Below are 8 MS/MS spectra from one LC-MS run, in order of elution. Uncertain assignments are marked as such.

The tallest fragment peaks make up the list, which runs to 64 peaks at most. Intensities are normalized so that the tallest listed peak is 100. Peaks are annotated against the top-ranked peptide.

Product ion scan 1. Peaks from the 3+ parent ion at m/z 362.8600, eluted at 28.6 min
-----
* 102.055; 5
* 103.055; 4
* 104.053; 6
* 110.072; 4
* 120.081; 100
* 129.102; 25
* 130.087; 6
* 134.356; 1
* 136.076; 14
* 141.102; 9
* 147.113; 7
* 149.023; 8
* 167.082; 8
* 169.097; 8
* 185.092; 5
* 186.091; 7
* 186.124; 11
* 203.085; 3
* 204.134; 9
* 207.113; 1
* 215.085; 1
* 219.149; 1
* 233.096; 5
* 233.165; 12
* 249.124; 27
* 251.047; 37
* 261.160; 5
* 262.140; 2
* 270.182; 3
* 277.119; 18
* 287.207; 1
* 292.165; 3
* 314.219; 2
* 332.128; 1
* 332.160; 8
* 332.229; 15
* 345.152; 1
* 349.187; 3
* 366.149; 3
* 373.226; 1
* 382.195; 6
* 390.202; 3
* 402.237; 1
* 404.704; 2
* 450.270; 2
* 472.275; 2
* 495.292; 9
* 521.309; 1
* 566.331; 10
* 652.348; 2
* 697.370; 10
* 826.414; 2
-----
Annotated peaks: y1 +K 147.113, y2 +K[Carbamidomethyl] 332.229, y3 +Y 495.292, y4 +A 566.331, y5 +M 697.370, y5^2+ 349.187, y6 +E 826.414, b2 +LF 261.160, b3 +E 390.202, y1-H2O 129.102, y1-NH3 130.087, y2-H2O 314.219, y6-H2O^2+ 404.704, a2 233.165, int(MA) 203.085, int(FE-CO) 249.124, int(FE) 277.119, int(EMA) 332.128, int(MAY) 366.149, E immonium 102.055, M immonium 104.053, F immonium 120.081, Y immonium 136.076
First choice: LFEMAYK[Carbamidomethyl]K (0.75)

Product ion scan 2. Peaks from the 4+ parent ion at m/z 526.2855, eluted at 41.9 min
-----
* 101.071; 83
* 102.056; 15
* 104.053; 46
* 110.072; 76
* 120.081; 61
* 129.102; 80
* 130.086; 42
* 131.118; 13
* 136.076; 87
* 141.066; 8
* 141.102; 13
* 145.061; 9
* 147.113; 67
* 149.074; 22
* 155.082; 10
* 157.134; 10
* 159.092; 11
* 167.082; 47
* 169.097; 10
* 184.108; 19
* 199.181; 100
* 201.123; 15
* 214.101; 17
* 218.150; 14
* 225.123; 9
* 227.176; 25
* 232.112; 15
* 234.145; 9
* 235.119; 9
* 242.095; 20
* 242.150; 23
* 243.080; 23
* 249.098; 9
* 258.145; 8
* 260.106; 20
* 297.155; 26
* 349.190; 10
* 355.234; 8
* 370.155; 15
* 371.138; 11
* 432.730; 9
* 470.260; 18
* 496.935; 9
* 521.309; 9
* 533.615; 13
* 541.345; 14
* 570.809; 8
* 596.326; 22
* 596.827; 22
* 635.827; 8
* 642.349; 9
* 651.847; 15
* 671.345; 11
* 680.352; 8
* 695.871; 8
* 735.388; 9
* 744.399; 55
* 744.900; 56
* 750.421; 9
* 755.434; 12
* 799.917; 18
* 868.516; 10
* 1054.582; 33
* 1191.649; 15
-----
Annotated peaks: y1 +K 147.113, y2 +A 218.150, y3 +M 349.190, y5 +RH 642.349, y6 +I 755.434, y7 +I 868.516, y9 +GE 1054.582, y10 +H 1191.649, y10^2+ 596.326, y12^2+ +AQ 695.871, y13^2+ +P 744.399, b2 +LL 227.176, b3 +Q 355.234, y1-H2O 129.102, y1-NH3 130.086, y2-NH3 201.123, y13-H2O^2+ 735.388, a2 199.181, int(PA-CO) 141.102, int(PA) 169.097, int(QM-CO) 232.112, int(LQ) 242.150, int(QM) 260.106, int(QPA) 297.155, Q immonium 101.071, E immonium 102.056, M immonium 104.053, H immonium 110.072, y10^2+ 13C 596.827, y13^2+ 13C 744.900
First choice: LLQMQPAQHGEIIRHMAK with an M+1 precursor (0.99)
Bonds covered: 12 of 17
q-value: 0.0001

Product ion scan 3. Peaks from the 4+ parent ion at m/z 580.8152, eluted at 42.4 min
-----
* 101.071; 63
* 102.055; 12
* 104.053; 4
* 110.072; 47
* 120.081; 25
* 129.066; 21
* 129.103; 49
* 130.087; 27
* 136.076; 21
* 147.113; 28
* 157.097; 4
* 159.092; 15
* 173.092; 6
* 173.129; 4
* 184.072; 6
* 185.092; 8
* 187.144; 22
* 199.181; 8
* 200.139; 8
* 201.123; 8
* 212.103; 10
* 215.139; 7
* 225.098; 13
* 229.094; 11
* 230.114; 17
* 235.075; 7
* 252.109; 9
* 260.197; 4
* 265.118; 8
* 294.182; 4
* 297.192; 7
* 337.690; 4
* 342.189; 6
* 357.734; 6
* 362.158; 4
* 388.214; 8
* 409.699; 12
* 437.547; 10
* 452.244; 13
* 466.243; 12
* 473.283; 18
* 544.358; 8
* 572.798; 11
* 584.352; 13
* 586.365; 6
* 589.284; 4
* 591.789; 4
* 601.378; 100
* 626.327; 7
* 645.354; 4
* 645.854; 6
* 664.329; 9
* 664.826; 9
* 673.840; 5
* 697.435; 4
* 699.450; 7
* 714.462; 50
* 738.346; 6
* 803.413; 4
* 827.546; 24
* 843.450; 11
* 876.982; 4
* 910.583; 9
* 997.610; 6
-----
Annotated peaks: y1 +K 147.113, y2 +L 260.197, y4 +QR 544.358, y5 +G 601.378, y6 +I 714.462, y6^2+ 357.734, y7 +L 827.546, y11^2+ 645.354, y15^2+ 876.982, b2 +GA 129.066, b3 +T 230.114, b8^2+ 409.699, b9^2+ +I 466.243, b11^2+ +VN 572.798, y1-H2O 129.103, y1-NH3 130.087, y3-NH3^2+ 200.139, y5-NH3 584.352, y6-NH3 697.435, y8-CH4SO 910.583, y9-CH4SO 997.610, b3-H2O 212.103, b13-H2O^2+ 664.329, b13-NH3^2+ 664.826, b14-NH3^2+ 738.346, a2 101.071, int(AT) 173.092, int(LS-CO) 173.129, int(TL-CO) 187.144, int(LS) 201.123, int(TL) 215.139, int(SH) 225.098, int(NN) 229.094, int(SM[Oxidation]) 235.075, int(HN) 252.109, int(GQR) 342.189, int(SHH) 362.158, M immonium 104.053, H immonium 110.072, y11^2+ 13C 645.854
First choice: GATLSHHNIVNNSM[Oxidation]LIGQRLK with an M+1 precursor (0.99)
Bonds covered: 13 of 20
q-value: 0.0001

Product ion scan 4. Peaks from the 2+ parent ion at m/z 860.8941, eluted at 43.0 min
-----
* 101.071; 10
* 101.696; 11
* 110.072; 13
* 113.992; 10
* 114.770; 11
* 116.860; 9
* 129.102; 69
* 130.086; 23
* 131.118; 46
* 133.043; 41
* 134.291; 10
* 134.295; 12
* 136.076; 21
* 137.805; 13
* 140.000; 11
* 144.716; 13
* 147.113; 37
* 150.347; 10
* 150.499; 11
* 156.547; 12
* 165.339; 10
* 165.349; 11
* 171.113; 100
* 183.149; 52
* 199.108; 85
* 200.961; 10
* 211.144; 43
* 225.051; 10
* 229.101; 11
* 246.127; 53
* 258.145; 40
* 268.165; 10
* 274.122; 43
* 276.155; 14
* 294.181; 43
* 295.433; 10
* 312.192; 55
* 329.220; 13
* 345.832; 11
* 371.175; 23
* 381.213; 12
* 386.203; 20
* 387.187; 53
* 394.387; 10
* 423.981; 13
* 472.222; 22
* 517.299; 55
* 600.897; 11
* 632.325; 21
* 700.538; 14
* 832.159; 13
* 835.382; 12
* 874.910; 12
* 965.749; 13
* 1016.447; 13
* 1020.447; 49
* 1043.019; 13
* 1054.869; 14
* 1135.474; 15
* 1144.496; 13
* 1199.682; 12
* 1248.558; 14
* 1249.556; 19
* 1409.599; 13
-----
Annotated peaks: y1 +K 147.113, y2 +E 276.155, y4 +LQ 517.299, y5 +D 632.325, y9 1020.447, y10 +D 1135.474, y11 +I 1248.558, b2 +TP 199.108, b3 +L 312.192, b4 +C[Carbamidomethyl] 472.222, y1-H2O 129.102, y1-NH3 130.086, y2-H2O 258.145, y3-H2O 386.203, y3-NH3 387.187, b3-H2O 294.181, a2 171.113, int(PL-CO) 183.149, int(PL) 211.144, int(LC[Carbamidomethyl]-CO) 246.127, int(LC[Carbamidomethyl]) 274.122, int(PLC[Carbamidomethyl]) 371.175, Q immonium 101.071, C(cam) immonium 133.043, y11 13C 1249.556
First choice: TPLC[Carbamidomethyl]IDGESDDLQEK with an M+1 precursor (0.99)
Bonds covered: 9 of 14
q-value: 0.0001

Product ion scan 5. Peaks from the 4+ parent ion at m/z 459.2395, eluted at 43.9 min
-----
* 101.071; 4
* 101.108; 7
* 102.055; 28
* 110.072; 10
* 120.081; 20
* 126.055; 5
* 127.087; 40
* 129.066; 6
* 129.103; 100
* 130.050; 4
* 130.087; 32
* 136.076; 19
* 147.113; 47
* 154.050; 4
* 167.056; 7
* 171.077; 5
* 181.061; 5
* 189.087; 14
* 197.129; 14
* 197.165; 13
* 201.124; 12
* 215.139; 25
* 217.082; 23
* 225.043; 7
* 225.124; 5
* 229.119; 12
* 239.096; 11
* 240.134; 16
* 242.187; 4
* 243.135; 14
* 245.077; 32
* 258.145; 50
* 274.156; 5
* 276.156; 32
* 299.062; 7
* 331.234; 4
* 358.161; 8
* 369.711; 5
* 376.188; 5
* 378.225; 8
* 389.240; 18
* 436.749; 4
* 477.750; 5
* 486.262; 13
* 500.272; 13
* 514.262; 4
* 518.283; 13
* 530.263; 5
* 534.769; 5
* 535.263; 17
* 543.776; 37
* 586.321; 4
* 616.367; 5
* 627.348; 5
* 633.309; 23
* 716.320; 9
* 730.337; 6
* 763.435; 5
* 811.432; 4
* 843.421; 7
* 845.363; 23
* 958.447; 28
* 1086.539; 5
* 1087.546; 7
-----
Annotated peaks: y1 +K 147.113, y2 +E 276.156, y3 +I 389.240, y4 +E 518.283, y5 +D 633.309, b2 +KI 242.187, b6^2+ 378.225, b8^2+ +TD 486.262, b9 +D 1086.539, b9^2+ 543.776, b14^2+ 843.421, y1-H2O 129.103, y1-NH3 130.087, y2-H2O 258.145, y4-H2O 500.272, b6-NH3^2+ 369.711, b8-NH3^2+ 477.750, b9-H2O^2+ 534.769, b9-NH3^2+ 535.263, a1 101.108, int(LDE) 358.161, int(ERLD) 514.262, E immonium 102.055, b9 13C 1087.546
First choice: KIERLDTDDLDEIEK with an M+2 precursor (0.99)
Bonds covered: 9 of 14
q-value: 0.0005

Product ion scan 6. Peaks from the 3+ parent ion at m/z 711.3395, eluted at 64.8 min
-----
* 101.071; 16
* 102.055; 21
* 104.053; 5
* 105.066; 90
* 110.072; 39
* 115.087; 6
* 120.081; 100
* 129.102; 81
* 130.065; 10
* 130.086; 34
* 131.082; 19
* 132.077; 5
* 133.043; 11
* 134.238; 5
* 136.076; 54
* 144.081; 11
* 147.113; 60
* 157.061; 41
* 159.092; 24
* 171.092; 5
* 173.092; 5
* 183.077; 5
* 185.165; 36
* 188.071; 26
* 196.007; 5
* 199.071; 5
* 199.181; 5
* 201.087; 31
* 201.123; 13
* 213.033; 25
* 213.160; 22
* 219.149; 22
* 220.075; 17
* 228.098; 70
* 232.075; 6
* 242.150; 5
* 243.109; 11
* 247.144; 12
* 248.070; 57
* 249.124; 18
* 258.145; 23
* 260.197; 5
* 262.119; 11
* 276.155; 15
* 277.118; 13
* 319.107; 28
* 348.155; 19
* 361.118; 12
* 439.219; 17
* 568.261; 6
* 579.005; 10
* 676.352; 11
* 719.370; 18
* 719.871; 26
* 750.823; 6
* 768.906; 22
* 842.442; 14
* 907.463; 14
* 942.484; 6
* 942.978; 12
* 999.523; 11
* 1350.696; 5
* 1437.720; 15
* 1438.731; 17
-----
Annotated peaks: y1 +K 147.113, y2 +E 276.155, y3 +Y 439.219, y4 +E 568.261, y11 1350.696, y12^2+ +S 719.370, y13^2+ +V 768.906, y14^2+ +F 842.442, y16^2+ +AE 942.484, b2 +SC[Carbamidomethyl] 248.070, b3 +A 319.107, y1-H2O 129.102, y1-NH3 130.086, y2-H2O 258.145, a2 220.075, int(AEF) 348.155, int(C[Carbamidomethyl]AE) 361.118, Q immonium 101.071, E immonium 102.055, F immonium 120.081, C(cam) immonium 133.043, Y immonium 136.076, y12^2+ 13C 719.871, y16^2+ 13C 942.978
First choice: SC[Carbamidomethyl]AEFVSGSQLRIQEYEK with an M+1 precursor (0.75)

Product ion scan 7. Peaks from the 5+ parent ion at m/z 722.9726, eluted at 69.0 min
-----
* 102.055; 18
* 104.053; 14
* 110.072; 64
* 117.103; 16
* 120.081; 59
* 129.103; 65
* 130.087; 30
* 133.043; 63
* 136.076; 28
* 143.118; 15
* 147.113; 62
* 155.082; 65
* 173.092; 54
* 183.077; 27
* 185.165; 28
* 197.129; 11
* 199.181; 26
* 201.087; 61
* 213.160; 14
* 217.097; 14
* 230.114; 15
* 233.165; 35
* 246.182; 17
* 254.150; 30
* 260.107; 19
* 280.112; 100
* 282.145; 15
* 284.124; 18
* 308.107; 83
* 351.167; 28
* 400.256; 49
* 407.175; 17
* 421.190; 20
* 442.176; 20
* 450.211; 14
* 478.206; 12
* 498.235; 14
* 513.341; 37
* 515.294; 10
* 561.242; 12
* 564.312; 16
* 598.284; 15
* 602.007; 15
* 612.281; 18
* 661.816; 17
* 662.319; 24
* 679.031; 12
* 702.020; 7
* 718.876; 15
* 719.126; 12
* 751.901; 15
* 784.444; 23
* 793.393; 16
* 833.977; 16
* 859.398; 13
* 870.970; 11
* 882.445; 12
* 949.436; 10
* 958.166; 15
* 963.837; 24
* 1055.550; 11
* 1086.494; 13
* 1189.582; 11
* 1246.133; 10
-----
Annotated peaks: y1 +K 147.113, y2 +V 246.182, y4 +PG 400.256, y5 +L 513.341, y11^2+ 564.312, y15^2+ 784.444, y16^2+ +V 833.977, y17^3+ +H 602.007, y27^3+ 963.837, b2 +EA 201.087, y1-H2O 129.103, y1-NH3 130.087, b2-H2O 183.077, b3-H2O 282.145, b4-H2O 442.176, a1 102.055, a2 173.092, int(PGV) 254.150, int(PGE) 284.124, int(VC[Carbamidomethyl]F) 407.175, int(C[Carbamidomethyl]FI) 421.190, int(PGEGH) 478.206, H immonium 110.072, F immonium 120.081, C(cam) immonium 133.043
First choice: EAVC[Carbamidomethyl]FIPGEGHTLQEHHVVLVEGGRTQDLPGVK with an M+2 precursor (0.90)
Bonds covered: 10 of 32
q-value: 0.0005

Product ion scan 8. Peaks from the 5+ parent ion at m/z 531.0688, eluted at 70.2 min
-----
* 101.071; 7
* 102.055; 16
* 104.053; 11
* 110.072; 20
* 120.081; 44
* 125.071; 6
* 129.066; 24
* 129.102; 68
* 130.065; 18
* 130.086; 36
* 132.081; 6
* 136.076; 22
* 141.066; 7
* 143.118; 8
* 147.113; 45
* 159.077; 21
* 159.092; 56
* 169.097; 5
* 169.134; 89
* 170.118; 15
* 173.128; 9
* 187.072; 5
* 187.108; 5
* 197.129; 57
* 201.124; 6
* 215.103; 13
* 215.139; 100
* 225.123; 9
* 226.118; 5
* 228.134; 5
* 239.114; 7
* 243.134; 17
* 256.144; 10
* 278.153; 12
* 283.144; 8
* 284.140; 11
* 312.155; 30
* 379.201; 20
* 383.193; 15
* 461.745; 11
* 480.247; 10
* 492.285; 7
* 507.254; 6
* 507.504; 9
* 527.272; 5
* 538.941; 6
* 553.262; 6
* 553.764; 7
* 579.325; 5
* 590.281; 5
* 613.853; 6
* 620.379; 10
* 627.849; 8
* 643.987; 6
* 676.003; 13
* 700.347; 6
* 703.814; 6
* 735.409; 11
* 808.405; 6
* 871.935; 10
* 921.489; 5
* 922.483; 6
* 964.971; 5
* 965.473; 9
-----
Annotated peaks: y1 +K 147.113, y2 +M 278.153, y3 +T 379.201, y4 +I 492.285, y5 +K 620.379, y6 +D 735.409, y7 +W 921.489, y13^3+ 538.941, y14^2+ +Q 871.935, y15^2+ +W 964.971, y16^3+ +P 676.003, b2 +EI 243.134, y1-H2O 129.102, y1-NH3 130.086, b2-H2O 225.123, a1 102.055, a2 215.139, int(PVD) 312.155, int(PVDA) 383.193, int(PVDAP) 480.247, Q immonium 101.071, M immonium 104.053, H immonium 110.072, W immonium 159.092, y15^2+ 13C 965.473
First choice: EIPVDAPWQARHAEEWDKITMK with an M+1 precursor (0.99)
Bonds covered: 12 of 21
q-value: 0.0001

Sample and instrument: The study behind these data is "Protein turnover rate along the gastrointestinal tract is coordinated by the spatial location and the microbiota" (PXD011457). Species sampled: Mus musculus. Experimental condition: fraction: SAX fraction pH 3. The peptides come from proteins digested with trypsin. Fragment ions were generated by HCD.